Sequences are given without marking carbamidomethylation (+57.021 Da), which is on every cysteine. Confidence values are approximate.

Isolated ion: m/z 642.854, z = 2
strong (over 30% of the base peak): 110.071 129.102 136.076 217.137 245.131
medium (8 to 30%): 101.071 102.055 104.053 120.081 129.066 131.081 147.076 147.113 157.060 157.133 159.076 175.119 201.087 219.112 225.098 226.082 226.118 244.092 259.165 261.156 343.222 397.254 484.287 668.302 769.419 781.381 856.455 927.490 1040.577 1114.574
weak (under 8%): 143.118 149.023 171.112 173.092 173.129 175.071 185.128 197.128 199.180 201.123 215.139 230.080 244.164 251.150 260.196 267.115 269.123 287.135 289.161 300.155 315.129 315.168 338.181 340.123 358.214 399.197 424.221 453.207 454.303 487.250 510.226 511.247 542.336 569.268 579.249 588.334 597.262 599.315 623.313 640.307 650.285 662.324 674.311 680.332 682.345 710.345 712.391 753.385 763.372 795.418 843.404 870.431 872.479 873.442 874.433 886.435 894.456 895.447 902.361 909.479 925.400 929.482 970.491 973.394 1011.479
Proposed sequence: MIIASGLDSHLK
Probability: 0.99
Modified residues: none | Calculated mass: 1283.6908 Da | Explained intensity: 40% | Cleavages seen: 10 of 11 | Order not shown by the fragments: M1-I2
Interpreted peaks: {"a2": 217.137, "b2": 245.131, "y1-H2O": 129.102, "Imm-H": 110.071, "y9": 927.490, "y8": 856.455, "y10": 1040.577, "Imm-M": 104.053, "y1": 147.113, "y4": 484.287, "y7": 769.419, "y3": 397.254, "int SHL": 338.181, "y5": 599.315, "y2": 260.196, "b3": 358.214, "y9-H2O": 909.479, "b9-H2O": 870.431, "int DSH": 340.123, "y6": 712.391, "int LDSH": 453.207}

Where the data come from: The sample is from Schistosoma mansoni. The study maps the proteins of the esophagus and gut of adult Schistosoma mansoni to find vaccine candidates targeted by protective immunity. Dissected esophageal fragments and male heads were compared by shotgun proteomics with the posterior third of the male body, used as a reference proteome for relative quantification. Cleavage enzyme: trypsin.